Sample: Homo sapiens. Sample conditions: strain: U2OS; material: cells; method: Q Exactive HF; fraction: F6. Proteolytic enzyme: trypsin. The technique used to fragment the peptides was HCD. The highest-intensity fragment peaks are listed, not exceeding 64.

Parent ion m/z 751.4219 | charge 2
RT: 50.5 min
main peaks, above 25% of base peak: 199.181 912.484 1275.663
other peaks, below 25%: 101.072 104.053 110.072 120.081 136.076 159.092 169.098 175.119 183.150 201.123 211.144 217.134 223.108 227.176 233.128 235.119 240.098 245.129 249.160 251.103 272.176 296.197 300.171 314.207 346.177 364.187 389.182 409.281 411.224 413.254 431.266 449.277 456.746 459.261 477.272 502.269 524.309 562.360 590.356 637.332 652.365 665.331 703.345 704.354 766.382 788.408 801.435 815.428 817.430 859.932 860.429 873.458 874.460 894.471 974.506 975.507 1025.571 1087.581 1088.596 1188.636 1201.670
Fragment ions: 411.224 y(3), 524.309 y(4), 652.365 y(5), 815.428 y(6), 912.484 y(7), 456.746 y(7)++, 1025.571 y(8), 1188.636 y(9), 1275.663 y(10), 227.176 b(2), 314.207 b(3), 477.272 b(4), 590.356 b(5), 894.471 y(7)-H2O, 296.197 b(3)-H2O, 459.261 b(4)-H2O, 199.181 a(2), 449.277 a(4), 562.360 a(5), 183.150 int. IP-CO, 201.123 int. LS, 211.144 int. IP, 223.108 int. SY-CO, 251.103 int. SY, 346.177 int. LSY-H2O, 364.187 int. LSY, 389.182 int. PYQ, 502.269 int. IPYQ, 665.331 int. PYQLY, 766.382 int. PYQLYT, 101.072 imm(Q), 136.076 imm(Y)
Best candidate: LLSYIPYQLYTK (very strong)
Mods: none
Theoretical neutral mass: 1500.8228 Da
Bond coverage: 8 of 11
Protein match: DNA repair protein REV1 (REV1, Q9UBZ9)
Order not fixed by the main ion series: Y10-K12